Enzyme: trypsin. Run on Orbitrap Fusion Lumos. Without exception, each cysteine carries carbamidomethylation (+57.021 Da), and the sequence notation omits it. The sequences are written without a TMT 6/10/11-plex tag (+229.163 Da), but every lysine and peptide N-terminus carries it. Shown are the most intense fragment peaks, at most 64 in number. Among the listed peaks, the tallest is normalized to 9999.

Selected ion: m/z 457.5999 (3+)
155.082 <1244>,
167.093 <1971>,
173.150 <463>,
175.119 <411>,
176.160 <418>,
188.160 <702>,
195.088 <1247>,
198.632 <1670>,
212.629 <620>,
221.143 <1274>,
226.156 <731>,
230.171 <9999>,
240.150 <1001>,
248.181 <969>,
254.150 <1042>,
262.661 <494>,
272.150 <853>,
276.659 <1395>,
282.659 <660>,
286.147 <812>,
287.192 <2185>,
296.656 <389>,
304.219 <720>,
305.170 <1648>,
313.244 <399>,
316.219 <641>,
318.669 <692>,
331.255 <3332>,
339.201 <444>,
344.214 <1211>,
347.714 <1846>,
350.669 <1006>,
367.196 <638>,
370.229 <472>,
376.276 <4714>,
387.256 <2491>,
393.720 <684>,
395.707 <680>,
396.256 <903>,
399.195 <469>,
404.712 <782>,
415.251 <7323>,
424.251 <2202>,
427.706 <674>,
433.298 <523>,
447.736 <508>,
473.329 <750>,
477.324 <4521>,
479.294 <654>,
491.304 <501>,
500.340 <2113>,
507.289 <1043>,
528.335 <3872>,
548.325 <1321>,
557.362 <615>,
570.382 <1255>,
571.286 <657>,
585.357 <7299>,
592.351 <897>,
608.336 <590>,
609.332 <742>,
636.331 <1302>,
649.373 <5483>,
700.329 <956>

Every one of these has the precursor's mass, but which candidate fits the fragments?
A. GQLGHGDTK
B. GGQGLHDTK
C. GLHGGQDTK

Candidate A.

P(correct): 99%
Identified fragments: 167.09: internal GH-CO; 195.09: internal GH; 230.17: tag ion; 287.19: b1; 376.28: y1; 387.26: a2; 393.72: y5(2+); 415.25: b2; 447.74: b7(2+); 477.32: y2; 500.34: a3; 528.34: b3; 557.36: a4; 585.36: b4; 592.35: y3; 649.37: y4